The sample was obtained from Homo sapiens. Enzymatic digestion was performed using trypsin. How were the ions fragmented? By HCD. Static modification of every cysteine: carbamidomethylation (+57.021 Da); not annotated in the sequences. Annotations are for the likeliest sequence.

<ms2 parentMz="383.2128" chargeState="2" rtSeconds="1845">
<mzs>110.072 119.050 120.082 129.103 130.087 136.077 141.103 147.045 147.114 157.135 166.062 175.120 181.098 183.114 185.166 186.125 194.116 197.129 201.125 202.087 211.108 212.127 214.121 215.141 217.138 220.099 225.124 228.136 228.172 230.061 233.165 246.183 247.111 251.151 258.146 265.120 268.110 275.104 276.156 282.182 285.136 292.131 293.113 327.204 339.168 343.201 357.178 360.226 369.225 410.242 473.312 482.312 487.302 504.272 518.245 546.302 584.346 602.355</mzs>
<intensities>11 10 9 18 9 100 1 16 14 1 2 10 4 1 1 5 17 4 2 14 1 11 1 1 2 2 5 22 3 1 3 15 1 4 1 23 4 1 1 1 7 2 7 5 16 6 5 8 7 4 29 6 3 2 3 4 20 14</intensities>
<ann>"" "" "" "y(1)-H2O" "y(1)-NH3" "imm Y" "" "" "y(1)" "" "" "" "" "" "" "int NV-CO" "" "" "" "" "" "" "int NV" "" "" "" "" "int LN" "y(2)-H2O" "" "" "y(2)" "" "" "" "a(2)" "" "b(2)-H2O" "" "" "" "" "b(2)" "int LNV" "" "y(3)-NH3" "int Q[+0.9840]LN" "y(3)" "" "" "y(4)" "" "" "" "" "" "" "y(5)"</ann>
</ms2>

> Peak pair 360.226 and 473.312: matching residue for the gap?
The spacing comes out at 113.086. That corresponds to leucine or isoleucine (L/I), residue mass 113.084.

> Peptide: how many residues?
The peptide has 6 residues.

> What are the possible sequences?
YQ[+0.9840]LNVK (confidence 99%)